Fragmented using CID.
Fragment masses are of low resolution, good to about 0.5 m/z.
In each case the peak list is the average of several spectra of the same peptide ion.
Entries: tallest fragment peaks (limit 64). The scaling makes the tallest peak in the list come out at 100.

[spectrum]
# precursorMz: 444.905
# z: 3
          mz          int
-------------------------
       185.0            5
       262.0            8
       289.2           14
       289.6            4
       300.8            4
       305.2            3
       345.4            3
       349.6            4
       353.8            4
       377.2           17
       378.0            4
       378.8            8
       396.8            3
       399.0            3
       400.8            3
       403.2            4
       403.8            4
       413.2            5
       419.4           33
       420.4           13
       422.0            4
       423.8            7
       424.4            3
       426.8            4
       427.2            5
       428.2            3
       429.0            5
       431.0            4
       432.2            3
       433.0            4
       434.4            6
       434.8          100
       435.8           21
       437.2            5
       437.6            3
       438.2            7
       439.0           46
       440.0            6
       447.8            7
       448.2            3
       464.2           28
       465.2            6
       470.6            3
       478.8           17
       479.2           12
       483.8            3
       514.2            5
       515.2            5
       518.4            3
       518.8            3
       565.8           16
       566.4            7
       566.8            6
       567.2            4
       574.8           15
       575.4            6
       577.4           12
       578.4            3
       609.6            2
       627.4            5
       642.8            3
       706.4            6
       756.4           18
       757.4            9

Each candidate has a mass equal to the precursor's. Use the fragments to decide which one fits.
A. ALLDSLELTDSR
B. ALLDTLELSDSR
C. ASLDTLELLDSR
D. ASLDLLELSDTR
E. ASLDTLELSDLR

B, that is, ALLDTLELSDSR.

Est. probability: 0.99
Explained peaks:
262.0 → y2
289.2 → y5++
377.2 → y3
413.2 → b4
439.0 → p-H2O+++
464.2 → y4
465.2 → y4 iso1
478.8 → b9++
514.2 → b5
565.8 → y10-H2O++
574.8 → y10++
577.4 → y5
578.4 → y5 iso1
627.4 → b6
706.4 → y6
756.4 → b7
757.4 → b7 iso1